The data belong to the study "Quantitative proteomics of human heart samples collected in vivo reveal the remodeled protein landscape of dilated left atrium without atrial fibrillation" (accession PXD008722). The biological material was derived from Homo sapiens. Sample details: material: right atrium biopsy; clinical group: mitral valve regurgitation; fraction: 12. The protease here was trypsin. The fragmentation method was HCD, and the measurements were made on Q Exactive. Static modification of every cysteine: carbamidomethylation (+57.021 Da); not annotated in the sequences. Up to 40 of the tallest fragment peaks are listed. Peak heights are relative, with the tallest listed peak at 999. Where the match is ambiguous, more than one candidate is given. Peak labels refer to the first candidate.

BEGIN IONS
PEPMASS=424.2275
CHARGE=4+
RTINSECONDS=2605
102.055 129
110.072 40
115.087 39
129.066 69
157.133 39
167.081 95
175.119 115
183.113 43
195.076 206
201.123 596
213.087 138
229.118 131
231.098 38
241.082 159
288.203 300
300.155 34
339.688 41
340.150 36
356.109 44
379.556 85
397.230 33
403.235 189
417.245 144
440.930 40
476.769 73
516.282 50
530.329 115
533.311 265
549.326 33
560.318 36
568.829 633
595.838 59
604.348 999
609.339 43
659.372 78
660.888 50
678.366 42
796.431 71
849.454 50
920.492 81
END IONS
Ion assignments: 102.055 (a1), 110.072 (H immonium), 175.119 (y1), 201.123 (int DL-CO), 229.118 (int DL), 231.098 (a2), 241.082 (b2-H2O), 288.203 (y2), 300.155 (int DLA), 356.109 (b3-H2O), 379.556 (y9+++), 403.235 (y10+++), 417.245 (y3), 440.930 (y11+++), 476.769 (y7++), 530.329 (y4), 533.311 (y8++), 560.318 (y9-NH3++), 568.829 (y9++), 595.838 (y10-NH3++), 604.348 (y10++), 659.372 (y5), 660.888 (y11++), 796.431 (y6)
Interpretation: EEDLAALRHEIELR
Certainty: 99%
Modifications: none; Monoisotopic mass: 1692.8795 Da; Mass error: +0.8 ppm; Intensity explained: 81%; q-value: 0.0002; Species: Homo sapiens